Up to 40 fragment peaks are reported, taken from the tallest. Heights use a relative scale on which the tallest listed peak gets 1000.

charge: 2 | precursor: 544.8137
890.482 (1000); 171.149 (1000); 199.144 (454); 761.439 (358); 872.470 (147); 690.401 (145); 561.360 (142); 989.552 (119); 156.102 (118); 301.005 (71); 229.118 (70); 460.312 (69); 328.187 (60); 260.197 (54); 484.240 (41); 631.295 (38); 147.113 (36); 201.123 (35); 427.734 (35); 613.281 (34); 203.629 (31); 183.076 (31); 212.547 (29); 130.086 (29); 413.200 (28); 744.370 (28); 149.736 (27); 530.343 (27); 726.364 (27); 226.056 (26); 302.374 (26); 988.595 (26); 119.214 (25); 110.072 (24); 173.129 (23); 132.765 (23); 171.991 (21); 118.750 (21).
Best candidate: VVEAETK[+72.0211]LK - probable
Calculated mass: 1087.6125 Da
Precursor error: +0.3 ppm
Intensity explained: 83%
Cleavages seen: 8 of 8
Assignments: 130.086 -> y1-NH3, 147.113 -> y1, 171.149 -> a2, 199.144 -> b2, 201.123 -> int(VE-CO), 229.118 -> int(VE), 260.197 -> y2, 328.187 -> b3, 460.312 -> y3, 561.360 -> y4, 690.401 -> y5, 761.439 -> y6, 872.470 -> y7-H2O, 890.482 -> y7, 989.552 -> y8

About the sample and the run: The sample derives from Frankliniella sp. BIOUG14947-G11. The proteins were cleaved with trypsin. Precursors were fragmented using HCD; instrument: Q Exactive HF.